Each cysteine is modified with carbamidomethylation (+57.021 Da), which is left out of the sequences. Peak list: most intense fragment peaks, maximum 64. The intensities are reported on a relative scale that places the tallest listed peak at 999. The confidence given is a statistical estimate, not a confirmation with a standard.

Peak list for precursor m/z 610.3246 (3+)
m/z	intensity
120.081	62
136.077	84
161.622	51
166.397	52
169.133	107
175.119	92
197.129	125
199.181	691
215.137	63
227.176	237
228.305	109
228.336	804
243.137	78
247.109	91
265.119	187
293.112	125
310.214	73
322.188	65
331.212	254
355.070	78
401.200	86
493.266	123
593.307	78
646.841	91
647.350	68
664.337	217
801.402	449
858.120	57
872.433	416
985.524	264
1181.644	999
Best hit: LLEYEPVLAHAFDGVR, 0.99
PTMs: none; Error: +0.0 ppm; Backbone bonds with an ion: 9 of 15; Protein's organism: Kingella kingae
Ion assignments: F immonium = 120.081; Y immonium = 136.077; int(PV-CO) = 169.133; y1 = 175.119; int(PV) = 197.129; a2 = 199.181; int(LE-CO) = 215.137; b2 = 227.176; int(LE) = 243.137; int(EY-CO) = 265.119; int(EY) = 293.112; int(PVL) = 310.214; int(LAH) = 322.188; y3 = 331.212; y7 2+ = 401.200; y9 2+ = 493.266; y5 = 593.307; y12-H2O 2+ = 646.841; y6 = 664.337; y7 = 801.402; y8 = 872.433; y9 = 985.524; y11 = 1181.644

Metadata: The sample analysed here came from Kingella kingae PYKK081. Sample conditions: strain: KK03; genotype: wild type; material: purified type IV pili; medium: chocolate agar. Proteins were proteolysed with trypsin. The measurements were made on Orbitrap Exploris 480.